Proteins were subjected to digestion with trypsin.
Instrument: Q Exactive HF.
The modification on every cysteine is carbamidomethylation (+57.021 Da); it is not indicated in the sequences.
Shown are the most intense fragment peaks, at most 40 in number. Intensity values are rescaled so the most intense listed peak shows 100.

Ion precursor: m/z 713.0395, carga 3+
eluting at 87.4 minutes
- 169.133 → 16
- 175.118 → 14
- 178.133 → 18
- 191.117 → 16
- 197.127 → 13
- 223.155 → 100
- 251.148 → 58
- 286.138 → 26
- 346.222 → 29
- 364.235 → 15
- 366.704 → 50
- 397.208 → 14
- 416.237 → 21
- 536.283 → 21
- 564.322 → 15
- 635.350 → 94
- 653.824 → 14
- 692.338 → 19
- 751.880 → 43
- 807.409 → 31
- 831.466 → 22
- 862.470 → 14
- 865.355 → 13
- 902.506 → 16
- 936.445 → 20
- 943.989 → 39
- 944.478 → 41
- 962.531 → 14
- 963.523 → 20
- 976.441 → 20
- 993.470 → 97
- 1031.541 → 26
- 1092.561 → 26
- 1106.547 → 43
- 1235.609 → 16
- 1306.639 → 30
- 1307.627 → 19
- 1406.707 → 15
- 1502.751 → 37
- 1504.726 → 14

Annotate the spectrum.
564.32  y4
807.41  y6 +NE
936.45  y7 +E
993.47  y8 +G
1106.55  y9 +L
1235.61  y10 +E
1306.64  y11 +A
653.82  y11 2+
1502.75  y13 +PV
751.88  y13 2+
943.99  y17 2+
251.15  b2 +HI
364.24  b3 +L
536.28  b5 +GD
635.35  b6 +V
366.70  b7 2+ +P
831.47  b8 +V
416.24  b8 2+
902.51  b9 +A
1031.54  b10 +E
976.44  y8-NH3
346.22  b3-H2O
223.16  a2
169.13  int(VP-CO)
197.13  int(VP)
286.14  int(LGD)
397.21  int(PVAE)

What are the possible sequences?
  HILGDVPVAELGENEFNRK | 0.99

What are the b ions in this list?
b2, b3, b5, b6, b7, b8, b9 and b10.

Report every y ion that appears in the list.
y4, y6, y7, y8, y9, y10, y11, y13 and y17.